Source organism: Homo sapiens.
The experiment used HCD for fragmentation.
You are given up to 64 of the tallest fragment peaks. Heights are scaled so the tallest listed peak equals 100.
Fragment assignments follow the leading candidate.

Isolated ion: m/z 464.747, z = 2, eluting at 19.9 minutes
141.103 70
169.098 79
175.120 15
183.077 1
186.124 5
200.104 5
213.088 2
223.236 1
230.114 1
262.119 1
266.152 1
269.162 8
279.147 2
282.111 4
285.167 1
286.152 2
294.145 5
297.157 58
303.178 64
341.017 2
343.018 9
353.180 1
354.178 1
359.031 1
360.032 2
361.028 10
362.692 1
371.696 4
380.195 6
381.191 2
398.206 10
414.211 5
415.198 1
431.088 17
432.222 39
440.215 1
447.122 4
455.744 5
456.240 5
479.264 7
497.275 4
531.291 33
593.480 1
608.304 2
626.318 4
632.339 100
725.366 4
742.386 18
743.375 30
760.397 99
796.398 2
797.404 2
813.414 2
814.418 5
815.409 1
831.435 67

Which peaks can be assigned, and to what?
141.10 a2, 169.10 b2, 175.12 y1, 200.10 internal AQ, 230.11 internal QT, 266.15 y4^2, 269.16 a3, 279.15 b3-H2O, 285.17 y2-H2O, 286.15 y2-NH3, 297.16 b3, 303.18 y2, 371.70 y6-H2O^2, 380.20 b4-H2O, 398.21 b4, 414.21 y3-H2O, 415.20 y3-NH3, 432.22 y3, 455.74 precursor-H2O^2, 479.26 b5-H2O, 497.28 b5, 531.29 y4, 608.30 b6-H2O, 626.32 b6, 632.34 y5, 742.39 y6-H2O, 743.38 y6-NH3, 760.40 y6, 831.44 y7

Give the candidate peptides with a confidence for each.
PAQTVEQR
Est. probability: 99%
Next best: none in contention

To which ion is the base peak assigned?
The signal at m/z 632.339 corresponds to y5, namely the last 5 residues (TVEQR), charge 1+.